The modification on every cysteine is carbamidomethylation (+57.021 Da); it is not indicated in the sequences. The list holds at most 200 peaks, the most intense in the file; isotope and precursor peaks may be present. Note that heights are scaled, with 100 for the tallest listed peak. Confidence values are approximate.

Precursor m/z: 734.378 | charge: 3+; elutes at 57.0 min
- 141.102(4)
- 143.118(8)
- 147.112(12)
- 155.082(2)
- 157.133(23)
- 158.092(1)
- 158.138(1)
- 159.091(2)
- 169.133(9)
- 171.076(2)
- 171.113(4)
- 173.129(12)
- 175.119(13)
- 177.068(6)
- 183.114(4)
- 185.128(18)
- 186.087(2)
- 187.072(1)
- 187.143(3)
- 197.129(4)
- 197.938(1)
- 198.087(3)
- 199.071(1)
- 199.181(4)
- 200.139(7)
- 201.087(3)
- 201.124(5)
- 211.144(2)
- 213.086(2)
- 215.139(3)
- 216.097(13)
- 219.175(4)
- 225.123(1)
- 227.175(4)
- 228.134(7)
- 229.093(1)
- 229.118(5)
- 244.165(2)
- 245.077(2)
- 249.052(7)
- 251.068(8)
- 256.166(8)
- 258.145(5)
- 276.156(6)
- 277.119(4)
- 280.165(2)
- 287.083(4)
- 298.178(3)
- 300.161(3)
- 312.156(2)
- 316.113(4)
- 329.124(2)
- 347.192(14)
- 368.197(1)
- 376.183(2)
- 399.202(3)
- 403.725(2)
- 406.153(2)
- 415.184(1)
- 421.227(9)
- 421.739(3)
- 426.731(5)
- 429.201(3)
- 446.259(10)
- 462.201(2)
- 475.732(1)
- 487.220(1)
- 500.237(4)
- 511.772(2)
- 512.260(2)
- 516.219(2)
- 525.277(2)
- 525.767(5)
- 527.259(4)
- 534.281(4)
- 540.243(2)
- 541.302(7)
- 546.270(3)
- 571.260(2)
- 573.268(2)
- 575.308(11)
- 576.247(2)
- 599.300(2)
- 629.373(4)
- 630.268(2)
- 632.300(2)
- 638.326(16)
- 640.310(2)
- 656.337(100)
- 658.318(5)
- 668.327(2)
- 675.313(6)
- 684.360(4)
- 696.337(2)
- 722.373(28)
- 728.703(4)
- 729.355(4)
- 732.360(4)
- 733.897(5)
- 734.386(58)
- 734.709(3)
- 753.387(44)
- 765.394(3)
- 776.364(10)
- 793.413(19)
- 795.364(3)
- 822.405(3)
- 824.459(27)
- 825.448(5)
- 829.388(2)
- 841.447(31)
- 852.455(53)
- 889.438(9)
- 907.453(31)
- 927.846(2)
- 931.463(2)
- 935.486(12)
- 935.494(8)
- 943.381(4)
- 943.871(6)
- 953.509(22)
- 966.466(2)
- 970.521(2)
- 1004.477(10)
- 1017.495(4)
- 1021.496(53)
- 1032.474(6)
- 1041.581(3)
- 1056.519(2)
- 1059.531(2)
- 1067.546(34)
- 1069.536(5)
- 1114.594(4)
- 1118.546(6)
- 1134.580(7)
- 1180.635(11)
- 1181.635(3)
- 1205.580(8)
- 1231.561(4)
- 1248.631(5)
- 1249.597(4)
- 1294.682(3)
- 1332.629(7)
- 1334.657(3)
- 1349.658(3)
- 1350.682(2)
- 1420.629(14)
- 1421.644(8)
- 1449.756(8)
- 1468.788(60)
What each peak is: 147.112 = y1; 276.156 = y2; 347.192 = y3; 446.259 = y4; 575.308 = y5; 722.373 = y6; 793.413 = y7; 907.453 = y8; 1021.496 = y9; 1134.580 = y10; 1248.631 = y11; 1349.658 = y12; 966.466 = y17++; 541.302 = b4; 656.337 = b5; 753.387 = b6; 852.455 = b7; 426.731 = b7++; 953.509 = b8; 1067.546 = b9; 534.281 = b9++; 1180.635 = b10; 1294.682 = b11; 258.145 = y2-H2O; 889.438 = y8-H2O; 1004.477 = y9-NH3; 1332.629 = y12-NH3; 822.405 = y15-NH3++; 638.326 = b5-H2O; 368.197 = b6-H2O++; 935.494 = b8-H2O; 525.277 = b9-H2O++; 525.767 = b9-NH3++; 696.337 = b12-NH3++; 824.459 = a7; 728.703 = precursor-NH3+++; 143.118 = VA-CO internal; 158.092 = NA-CO internal; 169.133 = PV-CO internal; 171.113 = VA internal; 173.129 = VT-CO internal; 183.114 = VT-H2O internal; 186.087 = NA internal; 197.129 = PV internal; 198.087 = TN-H2O internal; 200.139 = NL-CO internal; 201.087 = AE internal; 201.124 = VT internal; 213.086 = DP internal; 216.097 = TN internal; 228.134 = NL internal; 229.093 = NN internal; 229.118 = EV internal; 277.119 = FE internal; 280.165 = PVT-H2O internal; 298.178 = PVT internal; 312.156 = DPV internal; 429.201 = EVAE internal; 462.201 = NAFE internal; 1181.635 = b10 13C
Interpretation: LRK[Formyl]DDPVTNLNNAFEVAEK
Confidence: fairly high
Runners-up: n/a
Share of listed intensity explained: 58%
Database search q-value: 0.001
Precursor neutral mass: 2200.112 Da

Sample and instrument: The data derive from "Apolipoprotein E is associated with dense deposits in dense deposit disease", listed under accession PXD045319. Sample species: Homo sapiens. Sample details: material: laser-microdissected glomeruli (FFPE kidney biopsy); clinical group: C3 glomerulonephritis. enzyme=trypsin.